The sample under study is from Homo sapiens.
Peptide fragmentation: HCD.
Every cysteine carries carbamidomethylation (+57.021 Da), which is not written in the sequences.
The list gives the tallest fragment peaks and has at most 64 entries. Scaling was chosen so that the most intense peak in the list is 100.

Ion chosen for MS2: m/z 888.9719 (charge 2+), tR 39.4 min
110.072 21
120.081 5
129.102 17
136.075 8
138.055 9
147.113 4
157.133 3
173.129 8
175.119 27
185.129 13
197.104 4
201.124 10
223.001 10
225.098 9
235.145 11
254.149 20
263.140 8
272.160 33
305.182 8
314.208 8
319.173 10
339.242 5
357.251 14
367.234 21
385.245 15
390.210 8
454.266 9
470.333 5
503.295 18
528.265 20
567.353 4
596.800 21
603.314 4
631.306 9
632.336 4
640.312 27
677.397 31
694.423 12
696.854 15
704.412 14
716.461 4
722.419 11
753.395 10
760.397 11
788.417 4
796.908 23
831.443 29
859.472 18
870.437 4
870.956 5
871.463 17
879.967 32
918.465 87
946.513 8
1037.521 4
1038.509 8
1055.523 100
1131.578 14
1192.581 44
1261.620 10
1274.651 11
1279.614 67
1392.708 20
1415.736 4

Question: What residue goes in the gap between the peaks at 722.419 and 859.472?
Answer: The match is histidine (H): gap 137.053, residue mass 137.059.

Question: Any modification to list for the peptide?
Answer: No modification to report.

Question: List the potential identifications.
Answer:
#1 LASLLSHHSAQELAGSR [99%]

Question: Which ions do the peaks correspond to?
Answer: y1 175.119 | y3 319.173 | y4 390.210 | y5 503.295 | y6 632.336 | y7 760.397 | y9 918.465 | y10 1055.523 | y10^2 528.265 | y11 1192.581 | y11^2 596.800 | y12 1279.614 | y12^2 640.312 | y13 1392.708 | y13^2 696.854 | y14^2 753.395 | y15^2 796.908 | b2 185.129 | b3 272.160 | b4 385.245 | b7 722.419 | b8 859.472 | b9 946.513 | b12 1274.651 | y10-H2O 1037.521 | y12-H2O^2 631.306 | b3-H2O 254.149 | b4-H2O 367.234 | b6-H2O 567.353 | b7-H2O 704.412 | a2 157.133 | a4 357.251 | a7 694.423 | parent-H2O^2 879.967 | internal SL-CO 173.129 | internal SH-CO 197.104 | internal SL 201.124 | internal SH 225.098 | internal SLL 314.208 | immonium H 110.072